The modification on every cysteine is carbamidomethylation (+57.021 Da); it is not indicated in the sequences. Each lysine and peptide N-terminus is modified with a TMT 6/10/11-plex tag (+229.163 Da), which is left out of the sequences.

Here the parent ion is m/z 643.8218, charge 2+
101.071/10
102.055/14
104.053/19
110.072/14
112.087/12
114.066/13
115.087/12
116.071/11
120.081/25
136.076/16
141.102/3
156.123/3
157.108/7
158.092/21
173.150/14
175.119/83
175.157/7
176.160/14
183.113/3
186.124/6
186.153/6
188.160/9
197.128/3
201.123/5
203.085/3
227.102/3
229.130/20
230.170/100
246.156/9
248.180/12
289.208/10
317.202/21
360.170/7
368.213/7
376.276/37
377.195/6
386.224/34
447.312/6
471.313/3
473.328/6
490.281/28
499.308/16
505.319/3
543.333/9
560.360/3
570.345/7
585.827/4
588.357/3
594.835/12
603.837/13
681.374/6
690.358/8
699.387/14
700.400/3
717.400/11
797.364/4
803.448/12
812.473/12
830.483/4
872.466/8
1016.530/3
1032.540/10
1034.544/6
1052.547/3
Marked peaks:
* 102.055 = imm(E)
* 104.053 = imm(M)
* 112.087 = imm(R-NH3)
* 157.108 = y1-H2O
* 158.092 = y1-NH3
* 175.119 = y1
* 203.085 = internal MA
* 229.130 = y2-NH3
* 230.170 = tag ion
* 246.156 = y2
* 289.208 = a1
* 317.202 = b1
* 360.170 = y3-NH3
* 377.195 = y3
* 386.224 = b2-H3PO4
* 490.281 = y4
* 499.308 = b3-H3PO4
* 570.345 = b4-H3PO4
* 594.835 = p-H3PO4++
* 690.358 = y6
* 699.387 = b5-H3PO4
* 700.400 = b5-H3PO4 M+1
* 797.364 = b5
* 803.448 = y7
* 812.473 = b6-H3PO4
* 872.466 = y8-H3PO4
Peptide matches:
  SS(+79.97)LAELMAR [very strong]
Modified residues: phosphorylation on S2 | Formula: C48[13C]4H93N13[15N]O19PS | Monoisotopic mass: 1285.6304 Da | Share of listed intensity explained: 60% | Cleavages seen: 7 of 8 | From protein: Protein WWC3 (WWC3, Q9ULE0) | Location: 1080-1088 | Organism: Homo sapiens | Observed mass: 1285.629 Da | Residues the ladder does not order: A4-E5

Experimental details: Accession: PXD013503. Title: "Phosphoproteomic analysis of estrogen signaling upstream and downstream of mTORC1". This sample is of Homo sapiens origin. Sample details: strain: MCF-7; material: cells; mixed conditions: estrogen; estrogen plus rapamycin. Source instrument: Q Exactive.